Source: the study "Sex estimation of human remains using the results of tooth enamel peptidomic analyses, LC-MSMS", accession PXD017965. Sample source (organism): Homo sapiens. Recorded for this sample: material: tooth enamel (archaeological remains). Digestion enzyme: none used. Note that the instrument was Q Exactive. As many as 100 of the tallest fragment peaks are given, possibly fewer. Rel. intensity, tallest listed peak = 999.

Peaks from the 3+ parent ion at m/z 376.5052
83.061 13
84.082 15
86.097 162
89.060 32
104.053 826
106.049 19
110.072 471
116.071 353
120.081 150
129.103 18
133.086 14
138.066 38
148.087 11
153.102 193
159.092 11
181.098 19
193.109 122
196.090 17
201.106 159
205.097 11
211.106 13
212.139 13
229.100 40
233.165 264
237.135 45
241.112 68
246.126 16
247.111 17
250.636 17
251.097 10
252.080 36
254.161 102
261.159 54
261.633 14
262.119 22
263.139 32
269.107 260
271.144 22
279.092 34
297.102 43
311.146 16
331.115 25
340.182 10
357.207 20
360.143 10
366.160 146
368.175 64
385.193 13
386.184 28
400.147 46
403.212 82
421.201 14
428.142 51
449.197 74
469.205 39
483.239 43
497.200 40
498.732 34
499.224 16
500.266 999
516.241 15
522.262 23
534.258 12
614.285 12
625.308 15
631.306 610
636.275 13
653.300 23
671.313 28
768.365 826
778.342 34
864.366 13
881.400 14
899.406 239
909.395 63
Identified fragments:
- 116.071: y(1)
- 247.111: y(2)
- 403.212: y(3)
- 500.266: y(4)
- 250.636: y(4)++
- 631.306: y(5)
- 768.365: y(6)
- 899.406: y(7)
- 498.732: y(8)++
- 229.100: b(2)
- 360.143: b(3)
- 497.200: b(4)
- 881.400: b(7)
- 386.184: y(3)-NH3
- 483.239: y(4)-NH3
- 614.285: y(5)-NH3
- 864.366: b(7)-NH3
- 201.106: a(2)
- 469.205: a(4)
- 241.112: int MH-CO
- 254.161: int PR
- 269.107: int MH
- 366.160: int PMH
- 400.147: int MHM
- 516.241: int MPRM
- 522.262: int HMPR
- 104.053: imm. M
- 110.072: imm. H
Matches:
  MPMHMPRMP, 99%
Calculated monoisotopic mass: 1126.4908 Da | Share of listed intensity explained: 74% | Organism: Homo sapiens | Measured neutral mass: 1126.494 Da | Residues the ladder does not order: none